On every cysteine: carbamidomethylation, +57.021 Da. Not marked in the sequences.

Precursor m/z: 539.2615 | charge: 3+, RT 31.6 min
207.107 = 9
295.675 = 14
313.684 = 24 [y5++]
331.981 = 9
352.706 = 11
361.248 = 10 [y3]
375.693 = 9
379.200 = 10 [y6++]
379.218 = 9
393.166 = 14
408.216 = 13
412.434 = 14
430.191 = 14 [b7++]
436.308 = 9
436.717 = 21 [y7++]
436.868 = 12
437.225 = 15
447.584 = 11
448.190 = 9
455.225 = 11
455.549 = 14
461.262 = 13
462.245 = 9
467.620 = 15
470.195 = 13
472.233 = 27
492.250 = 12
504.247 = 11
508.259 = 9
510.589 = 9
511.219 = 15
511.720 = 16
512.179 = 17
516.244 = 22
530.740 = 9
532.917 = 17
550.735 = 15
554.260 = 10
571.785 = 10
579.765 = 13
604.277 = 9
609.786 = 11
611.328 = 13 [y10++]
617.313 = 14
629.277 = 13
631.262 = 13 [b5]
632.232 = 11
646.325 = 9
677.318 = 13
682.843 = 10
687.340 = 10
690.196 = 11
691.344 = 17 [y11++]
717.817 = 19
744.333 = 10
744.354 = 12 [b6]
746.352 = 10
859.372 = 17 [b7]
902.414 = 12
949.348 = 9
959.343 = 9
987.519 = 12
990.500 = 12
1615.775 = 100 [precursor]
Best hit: SFCHVIDMHQLTK
Confidence in the match: very strong
Alternative assignments: none
Modified residues: only the fixed ones
Molecular formula: C70H110N20O20S2
Calculated mass: 1614.7647 Da
Error: -1.2 ppm
Backbone bonds with an ion: 7 of 12
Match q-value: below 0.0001
Protein: Uncharacterized protein (CCNA_03724, A0A0H3CFR8)
Order not shown by the fragments: S1-F2, H4-V5, H9-Q10, L11-K13

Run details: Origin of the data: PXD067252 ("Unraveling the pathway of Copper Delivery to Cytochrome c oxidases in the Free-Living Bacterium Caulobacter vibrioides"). Taxon: Caulobacter vibrioides NA1000. Conditions of this sample: strain: NA1000; material: whole cells. Protease for the digest: trypsin. The peptides were measured on timsTOF Pro.